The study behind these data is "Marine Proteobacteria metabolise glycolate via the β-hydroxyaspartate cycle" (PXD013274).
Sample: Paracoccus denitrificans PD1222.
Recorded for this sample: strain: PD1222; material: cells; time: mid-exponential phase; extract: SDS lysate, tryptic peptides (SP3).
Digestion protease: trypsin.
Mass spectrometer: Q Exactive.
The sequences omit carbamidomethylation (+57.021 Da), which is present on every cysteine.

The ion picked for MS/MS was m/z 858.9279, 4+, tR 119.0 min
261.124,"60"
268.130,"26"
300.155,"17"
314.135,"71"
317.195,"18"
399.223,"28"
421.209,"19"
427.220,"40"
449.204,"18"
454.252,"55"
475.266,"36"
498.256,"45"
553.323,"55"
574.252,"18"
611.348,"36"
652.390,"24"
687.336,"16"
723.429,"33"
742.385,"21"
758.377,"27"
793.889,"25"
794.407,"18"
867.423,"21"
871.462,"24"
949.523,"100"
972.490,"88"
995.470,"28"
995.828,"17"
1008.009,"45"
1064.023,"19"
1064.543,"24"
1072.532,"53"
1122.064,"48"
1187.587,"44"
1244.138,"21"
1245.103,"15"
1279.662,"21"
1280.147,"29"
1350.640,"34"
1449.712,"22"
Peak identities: y3+ +AAR at 317.195, y4+ +H at 454.252, y5+ +V at 553.323, y6+ +V at 652.390, y7+ +A at 723.429, y9+ +PE at 949.523, y9++ at 475.266, y10+ +D at 1064.543, y13+ +NGD at 1350.640, y14+ +V at 1449.712, y15++ +H at 793.889, y16++ +F at 867.423, y18++ +PI at 972.490, y19++ +A at 1008.009, y20++ +E at 1072.532, y21++ +V at 1122.064, y22++ +M at 1187.587, y23++ +L at 1244.138, b4+ at 449.204, y20-NH3++ at 1064.023, b3-H2O+ at 268.130, a4+ at 421.209, internal PY at 261.124, internal DIA at 300.155, internal PTD at 314.135, internal EAVV at 399.223, internal PTDI at 427.220, internal PTDIA at 498.256, internal PYPTD at 574.252, internal PYPTDI at 687.336
Putative IDs:
1) TSPYPTDIALMVEAPIFHVNGDDPEAVVHAAR (99%)
Calculated monoisotopic mass: 3431.6820 Da | Precursor error: +0.1 ppm | Share of listed intensity explained: 83% | From protein: 2-oxoglutarate dehydrogenase E1 component (Pden_0555, A1AZH3) | Residues: 443-474 | Organism: Paracoccus denitrificans